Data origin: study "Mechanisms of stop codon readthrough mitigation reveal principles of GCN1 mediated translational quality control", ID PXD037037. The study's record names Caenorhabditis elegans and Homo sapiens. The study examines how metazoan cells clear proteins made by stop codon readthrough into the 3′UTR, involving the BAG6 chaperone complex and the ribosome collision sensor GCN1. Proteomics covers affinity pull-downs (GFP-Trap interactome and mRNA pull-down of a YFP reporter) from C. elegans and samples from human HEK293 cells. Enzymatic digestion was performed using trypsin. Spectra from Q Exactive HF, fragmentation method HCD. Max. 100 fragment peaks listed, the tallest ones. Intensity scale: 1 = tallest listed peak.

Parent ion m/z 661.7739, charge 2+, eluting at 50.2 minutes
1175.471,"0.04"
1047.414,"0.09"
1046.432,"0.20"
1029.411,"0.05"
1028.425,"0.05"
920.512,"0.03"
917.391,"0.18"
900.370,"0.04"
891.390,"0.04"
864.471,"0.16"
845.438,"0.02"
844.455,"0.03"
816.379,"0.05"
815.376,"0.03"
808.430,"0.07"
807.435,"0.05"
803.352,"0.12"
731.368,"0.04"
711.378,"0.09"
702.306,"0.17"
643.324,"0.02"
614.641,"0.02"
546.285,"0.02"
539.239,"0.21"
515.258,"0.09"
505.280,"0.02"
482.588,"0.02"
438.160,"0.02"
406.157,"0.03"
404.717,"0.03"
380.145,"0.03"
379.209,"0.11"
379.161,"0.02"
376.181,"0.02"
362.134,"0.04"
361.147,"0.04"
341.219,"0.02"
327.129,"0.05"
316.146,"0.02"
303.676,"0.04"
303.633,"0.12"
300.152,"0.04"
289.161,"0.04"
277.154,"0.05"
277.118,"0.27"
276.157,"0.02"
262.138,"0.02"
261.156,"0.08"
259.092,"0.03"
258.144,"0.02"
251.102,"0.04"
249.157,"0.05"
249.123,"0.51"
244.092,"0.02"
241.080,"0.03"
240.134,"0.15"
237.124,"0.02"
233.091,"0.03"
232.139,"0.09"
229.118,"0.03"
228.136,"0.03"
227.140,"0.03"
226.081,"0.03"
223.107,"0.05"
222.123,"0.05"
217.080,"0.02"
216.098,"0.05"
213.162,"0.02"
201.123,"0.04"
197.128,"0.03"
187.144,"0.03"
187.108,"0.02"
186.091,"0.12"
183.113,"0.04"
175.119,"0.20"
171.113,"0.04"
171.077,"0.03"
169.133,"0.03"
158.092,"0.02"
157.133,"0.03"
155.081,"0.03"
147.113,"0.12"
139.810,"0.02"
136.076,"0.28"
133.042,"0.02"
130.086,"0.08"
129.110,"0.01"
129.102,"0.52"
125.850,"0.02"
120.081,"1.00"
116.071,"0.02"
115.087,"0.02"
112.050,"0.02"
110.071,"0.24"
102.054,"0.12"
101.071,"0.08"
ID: FEENTYC[Carbamidomethyl]FGR
Confidence: firm, 99%
Modified residues: carbamidomethylation on C7; Elemental formula: C58H79N15O19S; Calculated mass: 1321.5397 Da; Bond coverage: 9 of 9; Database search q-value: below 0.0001; Organism: Homo sapiens; Neutral mass: 1321.533 Da; Residues whose order the peaks leave open: none
Assigned peaks: E immonium 102.054 | F immonium 120.081 | C(cam) immonium 133.042 | Y immonium 136.076 | y1-NH3 158.092 | y1 175.119 | internal NT 216.098 | internal EN-H2O 226.081 | y2 232.139 | internal EE-H2O 241.080 | internal EN 244.092 | a2 249.123 | internal EE 259.092 | b2 277.118 | internal NTY 379.161 | y3 379.209 | b3 406.157 | y4 539.239 | y5 702.306 | y6 803.352 | y7-NH3 900.370 | y7 917.391 | y8-H2O 1028.425 | y8-NH3 1029.411 | y8 1046.432 | y9 1175.471